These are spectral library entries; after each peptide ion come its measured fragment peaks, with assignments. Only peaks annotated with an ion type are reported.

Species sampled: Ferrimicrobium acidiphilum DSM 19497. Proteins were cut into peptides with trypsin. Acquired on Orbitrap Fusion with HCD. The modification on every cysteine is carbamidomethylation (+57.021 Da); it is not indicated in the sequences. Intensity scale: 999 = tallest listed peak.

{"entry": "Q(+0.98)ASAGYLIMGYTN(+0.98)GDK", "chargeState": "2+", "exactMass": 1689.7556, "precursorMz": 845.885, "ions": [[159.076, 37, "internal AS"], [173.092, 60, "a(2)"], [183.077, 48, "b(2)-H2O"], [201.087, 89, "b(2)"], [216.097, 35, "internal SAG"], [270.108, 121, "b(3)-H2O"], [288.119, 82, "b(3)"], [319.161, 193, "y(3)"], [334.177, 50, "internal GYL"], [341.145, 125, "b(4)-H2O"], [389.133, 54, "internal TN(+0.98)GD"], [398.167, 216, "b(5)-H2O"], [416.176, 53, "b(5)"], [434.186, 193, "y(4)"], [517.230, 36, "y(5)-H2O"], [535.236, 229, "y(5)"], [561.230, 229, "b(6)-H2O"], [579.240, 100, "b(6)"], [674.312, 165, "b(7)-H2O"], [692.324, 137, "b(7)"], [698.299, 152, "y(6)"], [755.321, 687, "y(7)"], [787.399, 43, "b(8)-H2O"], [868.351, 59, "y(8)-H2O"], [886.361, 999, "y(8)"], [999.446, 878, "y(9)"], [1112.530, 639, "y(10)"], [1275.588, 252, "y(11)"], [1332.613, 520, "y(12)"], [1403.656, 113, "y(13)"], [1490.678, 175, "y(14)"]]}
How sure: almost certain

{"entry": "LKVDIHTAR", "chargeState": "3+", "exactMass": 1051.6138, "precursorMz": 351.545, "ions": [[110.071, 336, "imm H"], [242.635, 818, "y(4)²⁺"], [299.177, 448, "y(5)²⁺"], [347.204, 441, "y(3)"], [356.688, 387, "y(6)²⁺"], [397.221, 373, "y(7)-H2O²⁺"], [406.222, 278, "y(7)²⁺"], [484.263, 695, "y(4)"], [597.349, 482, "y(5)"], [712.378, 999, "y(6)"], [811.452, 276, "y(7)"]]}
How sure: almost certain

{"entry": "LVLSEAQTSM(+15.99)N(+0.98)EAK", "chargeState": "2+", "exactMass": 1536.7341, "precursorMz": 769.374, "ions": [[185.165, 785, "a(2)"], [201.123, 141, "y(2)-NH3"], [213.160, 837, "b(2)"], [288.120, 97, "internal SEA"], [326.245, 194, "b(3)"], [663.305, 107, "y(12)²⁺"], [696.292, 390, "y(6)"], [797.339, 553, "y(7)"], [861.405, 128, "y(8)-CH4SO"], [908.366, 235, "y(8)-NH3"], [925.400, 393, "y(8)"], [932.438, 271, "y(9)-CH4SO"], [996.437, 883, "y(9)"], [1125.467, 326, "y(10)"], [1148.516, 333, "y(11)-CH4SO"], [1212.509, 999, "y(11)"], [1261.588, 255, "y(12)-CH4SO"], [1325.593, 815, "y(12)"]]}
How sure: highly likely

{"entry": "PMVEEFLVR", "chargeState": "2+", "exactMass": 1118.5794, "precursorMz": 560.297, "ions": [[175.119, 60, "y(1)"], [201.105, 346, "a(2)"], [203.120, 24, "internal MV-CO"], [229.100, 353, "b(2)"], [231.117, 13, "internal MV"], [257.160, 18, "y(2)-NH3"], [259.090, 11, "internal EE"], [274.187, 30, "y(2)"], [328.169, 67, "b(3)"], [387.273, 32, "y(3)"], [429.219, 14, "a(4)"], [457.213, 31, "b(4)"], [534.340, 127, "y(4)"], [586.253, 17, "b(5)"], [663.383, 185, "y(5)"], [774.416, 24, "y(6)-H2O"], [792.426, 507, "y(6)"], [891.494, 999, "y(7)"], [1022.534, 505, "y(8)"]]}
How sure: almost certain

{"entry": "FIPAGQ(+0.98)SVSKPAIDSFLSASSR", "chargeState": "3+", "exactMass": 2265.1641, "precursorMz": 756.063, "ions": [[233.164, 225, "a(2)"], [261.159, 60, "b(2)"], [355.160, 85, "internal PAGQ(+0.98)"], [420.222, 38, "y(4)"], [507.253, 143, "y(5)"], [620.331, 119, "y(6)"], [625.827, 65, "y(12)²⁺"], [669.346, 624, "y(20)³⁺"], [669.680, 999, "y(20)³⁺ 13C"], [733.389, 66, "y(14)²⁺"], [782.925, 49, "y(15)²⁺"], [826.446, 95, "y(16)²⁺"], [854.438, 92, "y(8)"], [890.954, 42, "y(17)²⁺"], [919.466, 240, "y(18)²⁺"], [954.988, 93, "y(19)²⁺"], [955.488, 152, "y(19)²⁺ 13C"], [969.466, 94, "y(9)"], [1003.517, 570, "y(20)²⁺"], [1004.018, 892, "y(20)²⁺ 13C"], [1082.535, 45, "y(10)"], [1250.646, 199, "y(12)"]]}
How sure: almost certain